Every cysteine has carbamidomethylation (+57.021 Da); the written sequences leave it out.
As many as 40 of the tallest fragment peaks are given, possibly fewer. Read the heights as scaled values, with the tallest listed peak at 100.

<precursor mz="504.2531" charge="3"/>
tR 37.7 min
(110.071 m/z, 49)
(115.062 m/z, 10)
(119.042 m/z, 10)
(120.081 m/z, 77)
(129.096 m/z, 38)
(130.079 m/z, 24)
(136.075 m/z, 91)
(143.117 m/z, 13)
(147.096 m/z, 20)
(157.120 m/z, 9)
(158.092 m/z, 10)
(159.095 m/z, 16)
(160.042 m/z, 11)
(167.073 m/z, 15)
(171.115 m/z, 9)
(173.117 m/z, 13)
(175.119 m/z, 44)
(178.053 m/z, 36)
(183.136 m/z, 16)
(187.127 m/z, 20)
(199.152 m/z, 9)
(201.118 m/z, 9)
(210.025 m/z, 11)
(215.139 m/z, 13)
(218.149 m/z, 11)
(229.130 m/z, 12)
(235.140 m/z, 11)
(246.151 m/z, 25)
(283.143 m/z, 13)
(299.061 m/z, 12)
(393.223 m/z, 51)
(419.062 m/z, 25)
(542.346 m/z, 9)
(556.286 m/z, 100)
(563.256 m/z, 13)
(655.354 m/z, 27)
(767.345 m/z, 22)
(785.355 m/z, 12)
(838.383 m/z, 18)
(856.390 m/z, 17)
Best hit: EIGHGSFGAVYFAR
Estimated probability: 0.90
PTMs: none; Formula: C70H99N19O19; Precursor mass error: +0.7 ppm; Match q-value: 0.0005; Measured neutral mass: 1509.737 Da
Fragment annotation:
  175.119 y1
  393.223 y3
  556.286 y4
  655.354 y5
  785.355 b8
  856.390 b9
  158.092 y1-NH3
  229.130 y2-NH3
  563.256 b6-H2O
  767.345 b8-H2O
  838.383 b9-H2O
  215.139 a2
  110.071 H immonium
  120.081 F immonium
  136.075 Y immonium

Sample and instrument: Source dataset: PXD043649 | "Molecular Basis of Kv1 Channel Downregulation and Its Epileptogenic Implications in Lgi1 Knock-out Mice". Sample source (organism): Mus musculus. enzyme=trypsin. Instrument for these spectra: Q Exactive.